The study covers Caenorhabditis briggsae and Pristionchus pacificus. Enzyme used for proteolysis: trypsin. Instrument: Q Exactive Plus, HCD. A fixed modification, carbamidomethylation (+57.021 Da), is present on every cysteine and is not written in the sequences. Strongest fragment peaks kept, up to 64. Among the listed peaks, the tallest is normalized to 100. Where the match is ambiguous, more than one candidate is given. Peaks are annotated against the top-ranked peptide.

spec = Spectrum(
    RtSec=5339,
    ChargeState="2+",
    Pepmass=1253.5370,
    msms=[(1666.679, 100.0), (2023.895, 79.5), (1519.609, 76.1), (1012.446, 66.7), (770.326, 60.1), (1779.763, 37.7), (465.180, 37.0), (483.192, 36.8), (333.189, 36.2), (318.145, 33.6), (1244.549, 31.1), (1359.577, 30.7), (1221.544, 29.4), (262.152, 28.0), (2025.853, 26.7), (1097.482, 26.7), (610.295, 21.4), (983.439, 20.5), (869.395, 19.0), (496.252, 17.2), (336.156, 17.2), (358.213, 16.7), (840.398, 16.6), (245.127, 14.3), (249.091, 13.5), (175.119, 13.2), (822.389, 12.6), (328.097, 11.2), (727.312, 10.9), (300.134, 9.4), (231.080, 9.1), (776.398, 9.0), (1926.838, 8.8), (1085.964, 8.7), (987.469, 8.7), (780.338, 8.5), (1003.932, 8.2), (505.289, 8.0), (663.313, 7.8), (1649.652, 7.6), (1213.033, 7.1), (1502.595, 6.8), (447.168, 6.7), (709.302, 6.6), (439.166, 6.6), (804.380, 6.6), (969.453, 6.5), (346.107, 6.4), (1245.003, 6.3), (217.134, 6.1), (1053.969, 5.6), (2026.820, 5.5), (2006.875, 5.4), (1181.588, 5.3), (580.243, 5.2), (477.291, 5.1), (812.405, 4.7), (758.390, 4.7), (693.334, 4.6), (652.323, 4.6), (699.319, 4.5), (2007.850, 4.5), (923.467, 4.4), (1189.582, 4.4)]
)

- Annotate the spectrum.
  y1+ +R = 175.119, y2+ +S = 262.152, y3+ +A = 333.189, y4+ +Y = 496.252, y5+ +N = 610.295, y6+ +C = 770.326, y7+ +V = 869.395, y8+ +N = 983.439, y9+ +N = 1097.482, y10+ +F = 1244.549, y11+ +D = 1359.577, y12+ +C = 1519.609, y13+ +F = 1666.679, y14+ +L = 1779.763, y15+ +F = 1926.838, y16+ +P = 2023.895, y16++ = 1012.446, y17++ +M(ox) = 1085.964, b3+ +FST = 336.156, b4+ +M(ox) = 483.192, b5+ +P = 580.243, b6+ +F = 727.312, b7+ +L = 840.398, b8+ +F = 987.469, y2-NH3+ = 245.127, y12-NH3+ = 1502.595, y13-NH3+ = 1649.652, y16-NH3++ = 1003.932, y17-CH4SO++ = 1053.969, b3-H2O+ = 318.145, b4-H2O+ = 465.180, b6-CH4SO+ = 663.313, b6-H2O+ = 709.302, b7-CH4SO+ = 776.398, b7-H2O+ = 822.389, b8-CH4SO+ = 923.467, b8-H2O+ = 969.453, a6+ = 699.319, a7+ = 812.405, prec-CH4SO++ = 1221.544, internal-TM(ox)-H2O = 231.080, internal-TM(ox) = 249.091, internal-PFL = 358.213, internal-PFLFCD = 780.338

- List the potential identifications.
    FSTM(ox)PFLFCDFNNVCNYASR (high)

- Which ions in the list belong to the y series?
  y1, y2, y3, y4, y5, y6, y7, y8, y9, y10, y11, y12, y13, y14, y15, y16 and y17.

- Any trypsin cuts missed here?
  Zero missed sites.

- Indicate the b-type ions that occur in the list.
  b3, b4, b5, b6, b7 and b8.

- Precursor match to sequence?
  A theoretical m/z of 1253.5349 puts the error at +1.7 ppm.